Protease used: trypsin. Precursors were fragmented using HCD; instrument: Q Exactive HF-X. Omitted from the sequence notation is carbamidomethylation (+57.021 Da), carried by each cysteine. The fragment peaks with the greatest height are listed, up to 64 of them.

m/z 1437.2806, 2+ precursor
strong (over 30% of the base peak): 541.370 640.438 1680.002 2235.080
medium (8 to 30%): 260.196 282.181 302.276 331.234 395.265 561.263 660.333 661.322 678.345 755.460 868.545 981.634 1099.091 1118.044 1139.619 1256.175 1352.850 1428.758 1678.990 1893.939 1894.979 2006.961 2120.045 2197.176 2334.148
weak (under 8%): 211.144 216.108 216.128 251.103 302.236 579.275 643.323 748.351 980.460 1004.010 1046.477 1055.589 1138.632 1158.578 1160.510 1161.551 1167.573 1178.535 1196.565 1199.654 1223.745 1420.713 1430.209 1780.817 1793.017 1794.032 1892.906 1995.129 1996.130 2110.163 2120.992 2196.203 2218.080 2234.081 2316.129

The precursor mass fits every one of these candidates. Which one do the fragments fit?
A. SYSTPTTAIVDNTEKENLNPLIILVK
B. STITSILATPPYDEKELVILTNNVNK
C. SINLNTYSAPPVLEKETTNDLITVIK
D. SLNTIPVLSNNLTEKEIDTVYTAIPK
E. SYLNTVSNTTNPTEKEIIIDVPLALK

It is E, SYLNTVSNTTNPTEKEIIIDVPLALK. Matched ions (b and y): 1 for A, 0 for B, 2 for C, 0 for D and 18 for E.

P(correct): 99%
Identified fragments:
211.14,int. PL
251.10,b2
260.20,y2
282.18,int. PLA
331.23,y3
395.27,int. PLAL
541.37,y5
561.26,b5-H2O
579.28,b5
640.44,y6
660.33,b6-H2O
661.32,b6-NH3
678.35,b6
748.35,b7-NH3
755.46,y7
868.55,y8
980.46,b9
981.63,y9
1139.62,y21-NH3++
1158.58,b21-NH3++
1178.54,b11-NH3
1223.75,y11
1428.76,p-NH3++
1678.99,y15
1680.00,y15 isotope
1793.02,y16
1794.03,y16 isotope
1892.91,b17
1995.13,y18
1996.13,y18 isotope
2196.20,y20
2234.08,b20
2316.13,b21-NH3